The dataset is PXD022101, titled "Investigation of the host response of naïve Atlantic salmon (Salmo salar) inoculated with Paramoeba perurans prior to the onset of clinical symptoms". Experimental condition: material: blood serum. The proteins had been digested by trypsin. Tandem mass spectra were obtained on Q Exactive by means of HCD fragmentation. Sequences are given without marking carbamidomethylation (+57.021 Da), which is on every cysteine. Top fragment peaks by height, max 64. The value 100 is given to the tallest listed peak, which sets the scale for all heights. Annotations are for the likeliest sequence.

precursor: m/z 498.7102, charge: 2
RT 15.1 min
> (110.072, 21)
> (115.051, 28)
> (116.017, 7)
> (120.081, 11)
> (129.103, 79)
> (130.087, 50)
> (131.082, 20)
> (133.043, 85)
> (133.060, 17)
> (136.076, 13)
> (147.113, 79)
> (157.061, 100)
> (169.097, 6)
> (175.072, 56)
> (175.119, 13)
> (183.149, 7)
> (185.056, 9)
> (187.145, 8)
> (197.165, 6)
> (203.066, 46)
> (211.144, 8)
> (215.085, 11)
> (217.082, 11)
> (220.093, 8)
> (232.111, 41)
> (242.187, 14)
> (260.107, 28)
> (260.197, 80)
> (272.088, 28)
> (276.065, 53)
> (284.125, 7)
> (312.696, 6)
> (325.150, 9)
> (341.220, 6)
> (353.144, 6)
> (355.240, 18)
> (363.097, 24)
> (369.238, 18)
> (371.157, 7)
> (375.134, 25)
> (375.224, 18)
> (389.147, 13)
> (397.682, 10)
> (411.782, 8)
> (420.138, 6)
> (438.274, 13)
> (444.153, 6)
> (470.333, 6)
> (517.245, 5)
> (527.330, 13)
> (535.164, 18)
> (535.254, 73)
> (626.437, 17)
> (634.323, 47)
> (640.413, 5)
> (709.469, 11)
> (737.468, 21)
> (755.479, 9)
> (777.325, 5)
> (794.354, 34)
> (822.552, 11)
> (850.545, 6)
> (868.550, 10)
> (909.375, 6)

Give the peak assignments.
* 129.103 = y1-H2O
* 130.087 = y1-NH3
* 133.043 = immonium C(cam)
* 147.113 = y1
* 175.072 = a2
* 185.056 = b2-H2O
* 203.066 = b2
* 242.187 = y2-H2O
* 260.197 = y2
* 363.097 = b3
* 375.134 = DCV internal
* 375.224 = y3
* 389.147 = CDL internal
* 397.682 = y6++
* 420.138 = CVC internal
* 444.153 = b4-H2O
* 517.245 = y4-H2O
* 535.164 = DCVC internal
* 535.254 = y4
* 634.323 = y5
* 777.325 = y6-NH3
* 794.354 = y6
* 909.375 = y7

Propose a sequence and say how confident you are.
SDCVCDLK [0.99]

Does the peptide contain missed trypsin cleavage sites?
No site was missed.

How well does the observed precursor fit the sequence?
That is an error of +0.6 ppm, since the calculated m/z is 498.7099.

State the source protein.
Olfactomedin-4 (LOC106573648, A0A1S3MMF4), residues 24 to 31.

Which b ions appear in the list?
b2 and b3.